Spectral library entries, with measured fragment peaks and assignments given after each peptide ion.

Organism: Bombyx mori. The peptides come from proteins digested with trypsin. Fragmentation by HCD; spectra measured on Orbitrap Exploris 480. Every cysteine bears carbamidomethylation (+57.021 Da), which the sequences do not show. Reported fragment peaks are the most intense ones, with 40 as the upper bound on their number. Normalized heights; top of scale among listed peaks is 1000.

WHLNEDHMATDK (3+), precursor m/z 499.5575
159.092=843 [imm(W)]
166.062=183
170.060=180
175.072=239
175.119=150
185.056=110
203.066=308
221.104=149
223.155=163
224.119=202
228.135=117
235.120=335
244.166=465
249.099=381
251.152=216
262.140=202 [y2]
284.125=450
288.203=375
302.135=154
306.158=119
307.118=129
324.146=438 [b2]
363.191=120 [y3]
373.665=163
381.225=152
408.192=143
434.225=223 [y4]
437.231=110 [b3]
453.223=210
458.191=178 [b7-17^2]
478.279=478
491.253=296
549.316=419
565.267=249 [y5]
609.262=171 [b10-18^2]
635.316=129
696.384=1000
734.387=221
778.318=213 [b6-17]
795.456=108
Probability: 0.99

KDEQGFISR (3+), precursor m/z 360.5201
113.071=126
115.050=73
116.070=61
120.081=1000 [imm(F)]
129.102=238
130.050=149
130.086=60
136.076=988
141.102=56
147.113=112
157.061=62
157.096=88
157.134=62
158.092=78 [y1-17]
161.075=54
175.071=266
175.119=530 [y1]
185.093=60
190.053=71
191.118=96
203.067=69
208.653=119
223.108=198
245.124=73 [y2-17]
262.151=298 [y2]
300.119=78
303.214=72
309.682=58
358.209=626 [y3-17]
375.235=338 [y3]
383.691=53
390.198=82
416.303=145
531.325=188
532.267=104
541.225=68 [b5-17]
558.250=59 [b5]
618.357=656
619.347=108
715.411=234
Probability: 0.99

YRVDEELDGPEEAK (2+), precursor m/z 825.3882
175.120=160
200.140=78 [y2-18]
218.150=436 [y2]
227.103=92 [int PE]
232.141=85
272.172=880
284.126=78 [int GPE]
303.145=107 [b2-17]
329.184=150 [y3-18]
347.192=141 [y3]
356.147=99 [int PEE]
413.163=67
450.247=286
534.268=245 [b4]
565.274=213
573.288=97 [y5]
630.310=667 [y6]
663.312=80 [b5]
745.330=89 [y7]
761.378=74
792.354=166 [b6]
807.380=126
816.384=125 [precursor-18^2]
816.884=138 [precursor-18^2 M+1]
905.438=182 [b7]
1020.464=1000 [b8]
1038.485=81
1077.483=417 [b9]
1116.513=92 [y10]
1152.508=93
1275.562=66
1286.581=64
1303.584=283 [b11]
1330.589=67 [y12]
1377.607=78
1378.590=76
1404.650=78
1432.629=350 [b12]
1475.651=76
1503.657=177 [b13]
Probability: 0.99